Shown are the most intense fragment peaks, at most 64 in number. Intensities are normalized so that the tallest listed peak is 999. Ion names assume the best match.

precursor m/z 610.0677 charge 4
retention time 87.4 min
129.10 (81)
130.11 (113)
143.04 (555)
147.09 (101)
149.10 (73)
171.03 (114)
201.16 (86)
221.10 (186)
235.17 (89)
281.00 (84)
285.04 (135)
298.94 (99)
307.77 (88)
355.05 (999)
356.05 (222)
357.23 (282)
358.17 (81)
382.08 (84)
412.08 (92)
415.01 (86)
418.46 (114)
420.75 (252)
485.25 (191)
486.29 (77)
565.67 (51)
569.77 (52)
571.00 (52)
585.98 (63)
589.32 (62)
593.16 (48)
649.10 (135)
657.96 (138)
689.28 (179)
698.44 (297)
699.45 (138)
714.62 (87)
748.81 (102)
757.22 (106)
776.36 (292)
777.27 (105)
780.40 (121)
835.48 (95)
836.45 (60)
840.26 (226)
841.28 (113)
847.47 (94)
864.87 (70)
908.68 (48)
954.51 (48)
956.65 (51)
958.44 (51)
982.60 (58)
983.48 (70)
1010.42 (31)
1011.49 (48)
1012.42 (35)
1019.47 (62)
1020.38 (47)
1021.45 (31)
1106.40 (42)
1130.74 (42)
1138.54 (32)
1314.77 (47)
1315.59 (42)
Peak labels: 147.09 is y1; 357.23 is y3; 698.44 is y6; 835.48 is y7; 418.46 is y7++; 982.60 is y8; 1314.77 is y11; 657.96 is y11++; 714.62 is y12++; 171.03 is b2; 415.01 is b4; 1010.42 is b10; 129.10 is y1-H2O; 130.11 is y1-NH3; 143.04 is a2; 358.17 is y3 M+1; 699.45 is y6 M+1; 836.45 is y7 M+1; 1315.59 is y11 M+1
Proposed sequence: GLPFHASGQDIANFFHPIMPLK 99%
Modified residues: none
Chemical formula: C115H169N29O28S
Calculated mass: 2436.2413 Da
Mass error: +0.2 ppm
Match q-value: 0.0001
Precursor neutral mass: 2436.242 Da
Residues the ladder does not order: G1-L2, P3-F4, H5-D10, A12-F14, P17-M19, P20-L21

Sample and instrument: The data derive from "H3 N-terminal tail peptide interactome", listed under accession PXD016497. The specimen is from Xenopus laevis. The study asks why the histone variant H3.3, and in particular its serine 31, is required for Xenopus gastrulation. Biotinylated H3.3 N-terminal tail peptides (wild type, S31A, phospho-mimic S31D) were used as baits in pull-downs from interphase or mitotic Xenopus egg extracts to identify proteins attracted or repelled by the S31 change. Recorded for this sample: material: egg extract; extract: biotinylated H3.3 N-terminal tail peptide pull-down, streptavidin beads. Protease for the digest: trypsin. The spectra come from Orbitrap Fusion, and fragmentation was by HCD. Low-resolution MS/MS; allow 0.5 m/z on fragment masses.